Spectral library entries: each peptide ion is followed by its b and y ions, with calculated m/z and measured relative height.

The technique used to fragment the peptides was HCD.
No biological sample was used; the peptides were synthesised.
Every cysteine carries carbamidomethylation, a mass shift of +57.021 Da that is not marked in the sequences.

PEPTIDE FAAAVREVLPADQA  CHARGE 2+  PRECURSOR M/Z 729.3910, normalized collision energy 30
218.1135 8 y2
219.1128 9 b2
290.1499 5 b3
333.1405 7 y3
361.1870 3 b4
404.1776 1 y4
422.7374 1 b8++
479.2794 1 b9++
501.2303 62 y5
527.8058 2 b10++
614.3144 9 y6
616.3566 3 b6
745.3992 5 b7
844.4676 21 b8
957.5516 100 b9
998.5266 3 y9
1125.6415 13 b11
1168.6321 2 y11
1239.6692 2 y12
1240.6685 18 b12

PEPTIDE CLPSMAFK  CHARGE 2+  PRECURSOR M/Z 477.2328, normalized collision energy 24
274.1220 19 b2
294.1812 2 y2
340.6754 10 y6++
365.2183 1 y3
496.2588 1 y4
583.2908 3 y5
680.3436 100 y6
793.4277 1 y7

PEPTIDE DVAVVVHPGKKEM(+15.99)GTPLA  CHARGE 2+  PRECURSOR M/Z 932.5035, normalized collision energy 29
203.1390 7 y2
215.1026 24 b2
286.1397 85 b3
300.1918 100 y3
385.2082 100 b4
401.2395 5 y4
484.2766 98 b5
572.8052 3 y11++
583.3450 41 b6
641.3347 19 y12++
690.8688 15 y13++
703.8766 5 b13++
720.4039 54 b7
732.3874 2 b14++
734.3389 3 y7
740.4030 12 y14++
782.9113 59 b15++
789.9373 7 y15++
817.4567 5 b8
825.4558 14 y16++
831.4376 5 b16++
862.4339 3 y8
874.4781 10 b9
874.9900 8 y17++
887.9797 47 b17++
1002.5731 5 b10
1047.5503 8 y10
1130.6681 3 b11
1144.6030 69 y11
1259.7107 3 b12
1281.6620 24 y12
1380.7303 8 y13
1479.7988 5 y14
1564.8152 3 b15

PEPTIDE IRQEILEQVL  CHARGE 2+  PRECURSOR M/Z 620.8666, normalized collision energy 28
132.1019 8 y1
231.1703 18 y2
270.1924 2 b2
320.6925 3 b5++
359.2289 3 y3
377.2345 7 b6++
441.7558 22 b7++
488.2715 1 y4
505.7851 24 b8++
527.2936 10 b4
555.3193 10 b9++
640.3777 34 b5
753.4617 48 b6
882.5043 45 b7
1010.5629 100 b8
1109.6313 9 b9

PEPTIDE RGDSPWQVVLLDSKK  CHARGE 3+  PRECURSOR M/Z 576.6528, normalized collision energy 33
147.1128 7 y1
257.1244 16 b5++
275.2078 9 y2
329.1568 12 b3
350.1641 90 b6++
352.2211 7 y6++
362.2398 30 y3
401.7553 10 y7++
414.1934 57 b7++
416.1888 86 b4
451.2895 5 y8++
463.7276 35 b8++
477.2667 33 y4
513.2416 36 b5
515.3188 2 y9++
590.3508 60 y5
699.3209 80 b6
703.4349 99 y6
791.4229 4 b14++
802.5033 100 y7
827.3795 95 b7
901.5717 70 y8
926.4479 43 b8
1025.5164 13 b9
1029.6302 17 y9
1138.6003 3 b10
1215.7096 1 y10

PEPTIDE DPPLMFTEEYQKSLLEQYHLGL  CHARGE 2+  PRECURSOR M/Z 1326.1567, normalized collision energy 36
189.1234 2 y2
213.0870 49 b2
302.2074 4 y3
310.1397 100 b3
423.2238 98 b4
439.2664 85 y4
554.2643 62 b5
602.3297 29 y5
701.3327 50 b6
730.3882 20 y6
802.3804 18 b7
840.4029 1 b14++
859.4308 18 y7
860.9489 2 y14++
931.4230 16 b8
961.4662 1 b16++
972.5149 17 y8
975.9940 3 y16++
1025.4955 2 b17++
1049.5282 6 y17++
1060.4656 20 b9
1085.5990 7 y9
1107.0272 4 b18++
1115.0485 5 y18++
1172.6310 15 y10
1175.5566 17 b19++
1220.1168 7 y20++
1223.5289 11 b10
1232.0986 3 b20++
1260.6094 14 b21++
1268.6433 46 y21++
1300.7260 8 y11
1351.5875 3 b11
1428.7845 3 y12

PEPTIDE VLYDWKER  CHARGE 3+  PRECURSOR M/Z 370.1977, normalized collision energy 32
175.1190 31 y1
213.1598 6 b2
304.1616 29 y2
309.6715 22 y4++
367.1850 18 y5++
432.2565 51 y3
448.7167 17 y6++
618.3358 89 y4
733.3628 100 y5
896.4261 32 y6